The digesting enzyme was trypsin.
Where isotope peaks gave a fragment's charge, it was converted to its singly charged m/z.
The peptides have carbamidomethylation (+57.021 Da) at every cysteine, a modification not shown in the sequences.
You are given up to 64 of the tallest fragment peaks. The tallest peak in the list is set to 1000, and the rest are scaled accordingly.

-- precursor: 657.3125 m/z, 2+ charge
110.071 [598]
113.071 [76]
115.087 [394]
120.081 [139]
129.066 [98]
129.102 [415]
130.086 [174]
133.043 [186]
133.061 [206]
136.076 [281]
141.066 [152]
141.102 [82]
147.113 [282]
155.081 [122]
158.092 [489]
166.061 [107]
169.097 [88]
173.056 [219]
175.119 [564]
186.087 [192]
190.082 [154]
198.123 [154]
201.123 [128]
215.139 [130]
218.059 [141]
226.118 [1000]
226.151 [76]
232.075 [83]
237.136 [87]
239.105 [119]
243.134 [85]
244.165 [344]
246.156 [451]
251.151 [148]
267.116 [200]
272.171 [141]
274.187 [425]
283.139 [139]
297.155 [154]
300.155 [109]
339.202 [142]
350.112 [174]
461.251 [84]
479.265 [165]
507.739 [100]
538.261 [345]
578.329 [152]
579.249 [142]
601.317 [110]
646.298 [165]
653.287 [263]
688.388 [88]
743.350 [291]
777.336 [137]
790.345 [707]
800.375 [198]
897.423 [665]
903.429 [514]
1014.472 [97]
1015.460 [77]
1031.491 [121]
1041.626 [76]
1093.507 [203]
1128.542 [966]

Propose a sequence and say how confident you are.
NAPQLHDYEAR (prob. 99%)

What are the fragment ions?
H immonium at 110.071; Y immonium at 136.076; a2 at 158.092; y1 at 175.119; b2 at 186.087; y2 at 246.156; b3 at 283.139; internal APQ at 297.155; internal PQL at 339.202; y8-NH3(2+) at 507.739; y4 at 538.261; y5 at 653.287; y6 at 790.345; y7 at 903.429; y8 at 1031.491; y9 at 1128.542

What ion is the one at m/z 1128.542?
The m/z 1128.542 peak is y9, meaning the last 9 residues (PQLHDYEAR), charge 1+.